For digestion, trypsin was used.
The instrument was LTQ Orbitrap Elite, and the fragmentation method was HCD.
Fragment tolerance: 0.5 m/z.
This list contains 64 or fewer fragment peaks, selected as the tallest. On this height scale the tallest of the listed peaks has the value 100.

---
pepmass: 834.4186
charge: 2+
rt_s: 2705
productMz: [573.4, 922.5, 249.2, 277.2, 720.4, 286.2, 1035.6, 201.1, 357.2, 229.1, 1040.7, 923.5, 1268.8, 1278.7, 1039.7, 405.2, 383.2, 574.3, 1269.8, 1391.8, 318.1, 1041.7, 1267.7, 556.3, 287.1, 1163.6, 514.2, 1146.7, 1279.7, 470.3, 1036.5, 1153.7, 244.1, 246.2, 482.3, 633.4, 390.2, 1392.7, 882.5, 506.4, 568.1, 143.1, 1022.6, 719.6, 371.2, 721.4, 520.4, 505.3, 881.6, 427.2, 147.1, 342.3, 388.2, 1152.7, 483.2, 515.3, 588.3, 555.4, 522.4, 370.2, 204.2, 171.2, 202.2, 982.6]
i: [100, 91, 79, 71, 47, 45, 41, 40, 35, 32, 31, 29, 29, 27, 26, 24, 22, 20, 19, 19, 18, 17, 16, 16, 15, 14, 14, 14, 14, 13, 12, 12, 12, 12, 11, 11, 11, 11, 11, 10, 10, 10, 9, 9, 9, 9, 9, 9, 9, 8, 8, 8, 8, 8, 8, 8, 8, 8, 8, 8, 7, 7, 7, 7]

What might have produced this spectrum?
YLLDQISDFPASNGK
Assignment confidence: 99%
Also possible: n/a

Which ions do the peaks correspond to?
y1 147.1
y2 204.2
a2 249.2
b2 277.2
y3 318.1
y4-17 388.2
b3 390.2
y4 405.2
b4 505.3
y6-18 555.4
y6-17 556.3
y6 573.4
y6 isotope 574.3
b5 633.4
y7 720.4
y7 isotope 721.4
y9 922.5
y9 isotope 923.5
y10 1035.6
y10 isotope 1036.5
y11-17 1146.7
y11 1163.6
y12 1278.7
y12 isotope 1279.7
y13 1391.8
y13 isotope 1392.7

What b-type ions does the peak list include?
b2, b3, b4 and b5.

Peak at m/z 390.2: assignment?
It is b3 at m/z 390.2: the first 3 residues (YLL), charge 1+.